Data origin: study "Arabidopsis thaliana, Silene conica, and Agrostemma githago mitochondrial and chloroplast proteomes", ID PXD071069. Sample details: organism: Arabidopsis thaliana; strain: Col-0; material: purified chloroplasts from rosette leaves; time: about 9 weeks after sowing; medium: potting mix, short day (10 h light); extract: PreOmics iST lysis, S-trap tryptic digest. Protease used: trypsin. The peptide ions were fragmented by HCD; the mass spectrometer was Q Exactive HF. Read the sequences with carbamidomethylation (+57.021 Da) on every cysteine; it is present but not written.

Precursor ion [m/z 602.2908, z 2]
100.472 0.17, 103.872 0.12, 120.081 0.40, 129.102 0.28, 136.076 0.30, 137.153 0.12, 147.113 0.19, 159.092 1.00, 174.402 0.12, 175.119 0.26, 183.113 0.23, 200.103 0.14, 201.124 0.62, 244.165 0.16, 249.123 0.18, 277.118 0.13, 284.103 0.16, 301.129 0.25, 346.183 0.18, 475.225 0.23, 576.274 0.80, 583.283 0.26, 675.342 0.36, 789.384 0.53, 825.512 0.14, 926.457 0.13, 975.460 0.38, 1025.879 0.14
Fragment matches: 159.092 [immonium W], 175.119 [y1], 201.124 [a2], 301.129 [internal WN], 346.183 [y3], 475.225 [y4], 576.274 [y5], 675.342 [y6], 789.384 [y7], 975.460 [y8]
Best hit: EVWNVTEGNR, 0.99
Mods: none
Elemental formula: C51H78N16O18
Precursor mass error: -0.8 ppm